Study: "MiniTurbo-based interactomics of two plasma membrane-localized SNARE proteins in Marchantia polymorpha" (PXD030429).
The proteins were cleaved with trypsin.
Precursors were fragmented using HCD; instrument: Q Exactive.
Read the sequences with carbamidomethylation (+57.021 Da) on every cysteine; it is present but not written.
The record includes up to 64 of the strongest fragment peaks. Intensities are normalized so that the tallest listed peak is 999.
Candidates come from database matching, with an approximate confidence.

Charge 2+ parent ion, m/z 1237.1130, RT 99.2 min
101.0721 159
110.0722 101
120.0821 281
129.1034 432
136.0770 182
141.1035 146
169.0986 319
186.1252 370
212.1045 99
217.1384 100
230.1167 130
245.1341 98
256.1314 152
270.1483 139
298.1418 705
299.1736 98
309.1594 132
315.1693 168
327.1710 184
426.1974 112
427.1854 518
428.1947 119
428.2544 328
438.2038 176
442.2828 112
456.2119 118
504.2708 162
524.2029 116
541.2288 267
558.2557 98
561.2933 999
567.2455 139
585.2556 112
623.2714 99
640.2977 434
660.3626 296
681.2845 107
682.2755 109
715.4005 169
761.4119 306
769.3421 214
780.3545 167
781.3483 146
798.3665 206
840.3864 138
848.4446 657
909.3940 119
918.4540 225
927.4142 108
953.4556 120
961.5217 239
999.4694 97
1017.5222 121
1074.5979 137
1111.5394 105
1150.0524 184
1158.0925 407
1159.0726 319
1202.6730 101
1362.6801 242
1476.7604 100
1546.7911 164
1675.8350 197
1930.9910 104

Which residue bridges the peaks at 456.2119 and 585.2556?
It works out to 129.0437, which fits glutamate (E) (residue mass 129.0426).

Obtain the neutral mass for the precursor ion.
Mass (neutral) 2472.211 Da, computed as (m/z − 1.00728) × 2.

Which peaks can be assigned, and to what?
504.2708 y4; 561.2933 y5 +G; 660.3626 y6 +V; 761.4119 y7 +T; 848.4446 y8 +S; 961.5217 y9 +L; 1202.6730 y11 +QL; 1158.0925 y21 2+; 256.1314 b3 +SAP; 327.1710 b4 +A; 456.2119 b5 +E; 585.2556 b6 +E; 798.3665 b8 +NV; 927.4142 b9 +E; 1111.5394 b11 +AL; 309.1594 b4-H2O; 438.2038 b5-H2O; 567.2455 b6-H2O; 681.2845 b7-H2O; 682.2755 b7-NH3; 780.3545 b8-H2O; 781.3483 b8-NH3; 909.3940 b9-H2O; 299.1736 a4; 141.1035 int(AP-CO); 169.0986 int(AP); 186.1252 int(GK); 298.1418 int(PAE); 315.1693 int(GKE); 427.1854 int(PAEE); 428.2544 int(GKEL); 541.2288 int(PAEEN); 640.2977 int(PAEENV); 101.0721 immonium Q

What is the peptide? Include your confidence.
SAPAEENVEALCQLLSTVGKELD
Confidence in the match: 0.99

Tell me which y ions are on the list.
y4, y5, y6, y7, y8, y9, y11 and y21.

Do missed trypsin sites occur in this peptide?
1 in total, after K20.

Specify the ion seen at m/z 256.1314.
The ion b3 gives the peak at m/z 256.1314; it corresponds to the first 3 residues (SAP), charge 1+.

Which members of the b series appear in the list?
b3, b4, b5, b6, b8, b9 and b11.